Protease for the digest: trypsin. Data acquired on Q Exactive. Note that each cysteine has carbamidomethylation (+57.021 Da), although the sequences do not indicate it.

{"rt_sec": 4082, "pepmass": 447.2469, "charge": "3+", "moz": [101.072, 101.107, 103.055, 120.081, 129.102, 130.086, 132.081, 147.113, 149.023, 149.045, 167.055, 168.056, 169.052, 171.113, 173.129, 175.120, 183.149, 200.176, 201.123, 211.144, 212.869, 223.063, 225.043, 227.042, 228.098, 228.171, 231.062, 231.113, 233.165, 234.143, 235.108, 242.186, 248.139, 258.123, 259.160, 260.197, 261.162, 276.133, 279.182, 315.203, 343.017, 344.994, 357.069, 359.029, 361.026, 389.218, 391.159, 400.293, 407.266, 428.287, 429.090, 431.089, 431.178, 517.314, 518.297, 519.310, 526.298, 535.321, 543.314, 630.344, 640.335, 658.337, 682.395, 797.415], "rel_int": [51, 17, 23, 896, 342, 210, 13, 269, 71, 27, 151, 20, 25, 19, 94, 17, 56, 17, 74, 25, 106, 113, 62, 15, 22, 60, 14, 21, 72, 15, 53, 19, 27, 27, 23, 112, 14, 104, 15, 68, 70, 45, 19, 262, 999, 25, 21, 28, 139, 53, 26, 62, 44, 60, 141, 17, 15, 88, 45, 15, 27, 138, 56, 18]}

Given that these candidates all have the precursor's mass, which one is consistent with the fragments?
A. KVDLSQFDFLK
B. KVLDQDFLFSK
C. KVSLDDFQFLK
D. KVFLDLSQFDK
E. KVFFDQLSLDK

C (KVSLDDFQFLK). b and y ions matched in the spectrum: 6 for A, 3 for B, 11 for C, 2 for D and 2 for E.

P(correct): 99%
What each peak is:
  101.072 imm. Q
  101.107 a1
  120.081 imm. F
  129.102 y1-H2O
  130.086 y1-NH3
  147.113 y1
  173.129 int. SL-CO
  200.176 a2
  201.123 int. SL
  211.144 b2-NH3
  228.171 b2
  231.062 int. DD
  233.165 int. FL-CO
  242.186 y2-H2O
  248.139 int. FQ-CO
  260.197 y2
  261.162 int. FL
  276.133 int. FQ
  315.203 b3
  389.218 int. QFL
  391.159 int. DFQ
  400.293 a4
  407.266 y3
  428.287 b4
  431.178 int. SLDD
  517.314 y4-H2O
  518.297 y4-NH3
  535.321 y4
  543.314 b5
  630.344 a6
  640.335 b6-H2O
  658.337 b6
  682.395 y5
  797.415 y6